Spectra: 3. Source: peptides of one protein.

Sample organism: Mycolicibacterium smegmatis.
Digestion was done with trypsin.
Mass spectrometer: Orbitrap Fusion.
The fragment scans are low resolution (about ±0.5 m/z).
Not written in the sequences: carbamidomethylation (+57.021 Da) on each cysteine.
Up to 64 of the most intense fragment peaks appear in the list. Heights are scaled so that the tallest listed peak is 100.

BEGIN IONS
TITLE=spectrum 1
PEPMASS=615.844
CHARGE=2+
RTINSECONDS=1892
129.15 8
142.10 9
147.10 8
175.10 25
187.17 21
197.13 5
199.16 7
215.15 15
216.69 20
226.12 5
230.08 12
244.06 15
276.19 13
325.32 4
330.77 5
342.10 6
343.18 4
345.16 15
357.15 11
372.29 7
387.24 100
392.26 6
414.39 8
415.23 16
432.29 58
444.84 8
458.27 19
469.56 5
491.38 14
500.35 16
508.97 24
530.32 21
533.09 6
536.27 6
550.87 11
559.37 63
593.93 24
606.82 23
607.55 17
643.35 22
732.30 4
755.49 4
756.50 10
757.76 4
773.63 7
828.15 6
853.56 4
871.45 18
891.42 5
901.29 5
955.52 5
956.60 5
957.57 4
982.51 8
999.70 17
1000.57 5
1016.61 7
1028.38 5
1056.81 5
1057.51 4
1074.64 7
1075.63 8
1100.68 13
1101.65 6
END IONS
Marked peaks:
y1 +R: 175.10
y2 +T: 276.19
y3 +R: 432.29
y5(2+) +LD: 330.77
y6 +L: 773.63
y6(2+): 387.24
y7(2+) +D: 444.84
y8 +Q: 1016.61
y8(2+): 508.97
y9(2+) +T: 559.37
b2 +IT: 215.15
b3 +Q: 343.18
b4 +D: 458.27
b8: 955.52
y3-17: 415.23
y4-17: 530.32
y5-17: 643.35
y6-18: 755.49
y6-17: 756.50
y7-17: 871.45
y9-17: 1100.68
b2-18: 197.13
b3-18: 325.32
a2: 187.17
precursor-18(2+): 606.82
y9-17 13C: 1101.65
Likeliest peptide: ITQDLLDRTR
Estimated confidence: 0.99

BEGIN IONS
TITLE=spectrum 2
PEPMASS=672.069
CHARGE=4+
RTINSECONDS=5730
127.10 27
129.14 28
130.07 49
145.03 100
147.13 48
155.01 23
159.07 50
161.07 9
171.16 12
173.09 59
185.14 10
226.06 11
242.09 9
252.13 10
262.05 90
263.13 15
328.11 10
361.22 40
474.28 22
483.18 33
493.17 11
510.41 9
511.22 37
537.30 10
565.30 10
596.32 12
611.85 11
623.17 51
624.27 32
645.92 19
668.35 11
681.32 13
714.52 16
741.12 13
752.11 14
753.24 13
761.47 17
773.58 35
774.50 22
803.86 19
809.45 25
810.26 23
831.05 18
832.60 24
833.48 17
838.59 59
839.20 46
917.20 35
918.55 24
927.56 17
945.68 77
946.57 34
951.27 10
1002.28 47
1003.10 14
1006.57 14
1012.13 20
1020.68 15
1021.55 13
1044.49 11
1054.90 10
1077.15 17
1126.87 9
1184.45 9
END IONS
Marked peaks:
y1 +K: 147.13
y2 +D: 262.05
y3 +V: 361.22
y4 +L: 474.28
y6 +TW: 761.47
y9(2+) +RIV: 565.30
y10(2+) +D: 623.17
y12(2+) +WD: 773.58
y13(2+) +D: 831.05
y15(2+) +GD: 917.20
y15(3+): 611.85
y16(2+) +G: 945.68
y17(2+) +L: 1002.28
y22(3+): 838.59
b2 +AT: 173.09
y1-18: 129.14
b2-18: 155.01
b3-18: 242.09
a2: 145.03
imm. W: 159.07
Likeliest peptide: ATSGDNHLGGDDWDDRIVTWLVDK
Estimated confidence: 0.99

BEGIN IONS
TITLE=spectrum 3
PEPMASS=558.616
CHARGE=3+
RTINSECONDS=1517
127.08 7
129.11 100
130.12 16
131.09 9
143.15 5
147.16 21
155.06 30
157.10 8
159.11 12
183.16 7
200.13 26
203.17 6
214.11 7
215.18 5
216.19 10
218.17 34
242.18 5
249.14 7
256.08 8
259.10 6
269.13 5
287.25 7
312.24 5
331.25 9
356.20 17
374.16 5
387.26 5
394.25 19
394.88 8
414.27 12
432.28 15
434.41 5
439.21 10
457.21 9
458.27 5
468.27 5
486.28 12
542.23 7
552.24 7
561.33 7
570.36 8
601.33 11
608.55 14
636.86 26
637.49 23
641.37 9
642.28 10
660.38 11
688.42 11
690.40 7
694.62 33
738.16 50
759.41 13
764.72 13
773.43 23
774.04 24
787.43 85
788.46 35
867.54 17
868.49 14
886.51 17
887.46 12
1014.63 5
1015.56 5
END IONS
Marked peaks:
y1 +K: 147.16
y2 +A: 218.17
y3 +L: 331.25
y4 +T: 432.28
y5 +E: 561.33
y6 +E: 690.40
y7 +P: 787.43
y7(2+): 394.25
y8 +V: 886.51
y9 +K: 1014.63
y12(2+) +GGS: 608.55
y13(2+) +G: 636.86
y14(2+) +D: 694.62
y15(2+) +S: 738.16
y16(2+) +A: 773.43
b2 +GA: 129.11
b3 +A: 200.13
b4 +S: 287.25
b9: 660.38
y4-18: 414.27
b4-18: 269.13
b9-18: 642.28
a5: 374.16
b17(2+) or y16-18(2+): 764.72
y7 13C: 788.46
Likeliest peptide: GAASDGGGSKVPEETLAK
Estimated confidence: 0.99

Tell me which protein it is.
Chaperone protein DnaK (dnaK, A0QQC8).

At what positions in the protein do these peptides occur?
ATSGDNHLGGDDWDDRIVTWLVDK (192-215), ITQDLLDRTR (281-290), GAASDGGGSKVPEETLAK (529-546).

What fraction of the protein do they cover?
The protein has 622 residues and they cover 52 of them (8%).